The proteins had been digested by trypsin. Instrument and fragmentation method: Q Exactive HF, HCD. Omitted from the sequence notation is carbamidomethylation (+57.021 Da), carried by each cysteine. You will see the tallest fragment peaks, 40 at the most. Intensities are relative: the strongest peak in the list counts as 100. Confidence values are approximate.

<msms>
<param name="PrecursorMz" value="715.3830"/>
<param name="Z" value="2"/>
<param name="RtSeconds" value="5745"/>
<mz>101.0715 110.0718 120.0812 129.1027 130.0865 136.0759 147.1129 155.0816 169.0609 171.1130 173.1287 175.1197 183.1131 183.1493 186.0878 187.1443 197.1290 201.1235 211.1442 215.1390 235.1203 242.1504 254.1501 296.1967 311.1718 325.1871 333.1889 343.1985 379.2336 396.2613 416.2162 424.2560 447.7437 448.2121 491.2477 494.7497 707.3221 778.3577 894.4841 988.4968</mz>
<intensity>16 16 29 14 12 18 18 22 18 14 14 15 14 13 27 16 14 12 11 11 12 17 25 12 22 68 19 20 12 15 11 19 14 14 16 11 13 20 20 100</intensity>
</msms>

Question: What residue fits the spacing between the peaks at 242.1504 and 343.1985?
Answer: Measured gap 101.0481 versus residue mass 101.0477: a match to threonine (T).

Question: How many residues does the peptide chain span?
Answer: Length: 14 residues.

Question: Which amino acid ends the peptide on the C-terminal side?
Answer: Lysine (K).

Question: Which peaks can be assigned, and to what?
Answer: 147.1129 [y1 +K], 491.2477 [y4 +TNE], 707.3221 [y6 +TD], 778.3577 [y7 +A], 988.4968 [y9 +PL], 494.7497 [y9++], 242.1504 [b3 +AGL], 343.1985 [b4 +T], 129.1027 [y1-H2O], 130.0865 [y1-NH3], 325.1871 [b4-H2O], 424.2560 [b5-H2O], 101.0715 [a2], 171.1130 [internal-GL], 173.1287 [internal-TV-CO], 183.1131 [internal-TV-H2O], 183.1493 [internal-PL-CO], 187.1443 [internal-LT-CO], 197.1290 [internal-VP], 201.1235 [internal-TV], 211.1442 [internal-PL], 215.1390 [internal-LT]

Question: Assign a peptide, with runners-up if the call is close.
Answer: AGLTVPLATDTNEK
ID confidence: very high, 99%

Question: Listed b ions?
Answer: b3 and b4.